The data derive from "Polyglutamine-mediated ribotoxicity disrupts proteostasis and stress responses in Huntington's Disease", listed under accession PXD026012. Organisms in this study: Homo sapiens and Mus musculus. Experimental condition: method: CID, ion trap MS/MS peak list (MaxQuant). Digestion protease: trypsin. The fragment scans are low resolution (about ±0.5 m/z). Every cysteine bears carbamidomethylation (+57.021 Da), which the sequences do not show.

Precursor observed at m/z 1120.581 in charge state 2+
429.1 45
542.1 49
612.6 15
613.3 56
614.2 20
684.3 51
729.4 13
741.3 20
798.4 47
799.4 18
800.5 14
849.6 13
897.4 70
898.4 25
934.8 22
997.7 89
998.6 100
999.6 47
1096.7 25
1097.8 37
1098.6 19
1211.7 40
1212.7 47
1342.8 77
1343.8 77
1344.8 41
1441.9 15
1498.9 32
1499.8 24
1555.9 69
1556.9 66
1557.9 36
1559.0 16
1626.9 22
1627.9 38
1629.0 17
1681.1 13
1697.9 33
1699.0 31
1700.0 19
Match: MEPSPAAGGLETTRLVSPRDR - 90%
Modifications: none | Molecular formula: C93H158N30O32S | Intensity explained: 46% | Bonds covered: 8 of 20 | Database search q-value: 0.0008 | Protein: Probable proton-coupled zinc antiporter SLC30A3 (SLC30A3, Q99726) | Protein's organism: Homo sapiens | Precursor neutral mass: 2239.147 Da
Ion assignments:
429.1 45 n/a
542.1 49 b5
612.6 15 n/a
613.3 56 b6
614.2 20 b6 13C
684.3 51 b7
729.4 13 y6
741.3 20 b8
798.4 47 b9
799.4 18 b9 13C
800.5 14 n/a
849.6 13 b17^2+
897.4 70 n/a
898.4 25 n/a
934.8 22 n/a
997.7 89 n/a
998.6 100 y8
999.6 47 y8 13C
1096.7 25 n/a
1097.8 37 n/a
1098.6 19 n/a
1211.7 40 n/a
1212.7 47 n/a
1342.8 77 n/a
1343.8 77 n/a
1344.8 41 n/a
1441.9 15 n/a
1498.9 32 n/a
1499.8 24 y13
1555.9 69 n/a
1556.9 66 y14
1557.9 36 y14 13C
1559.0 16 n/a
1626.9 22 n/a
1627.9 38 y15
1629.0 17 y15 13C
1681.1 13 n/a
1697.9 33 b17
1699.0 31 y16
1700.0 19 y16 13C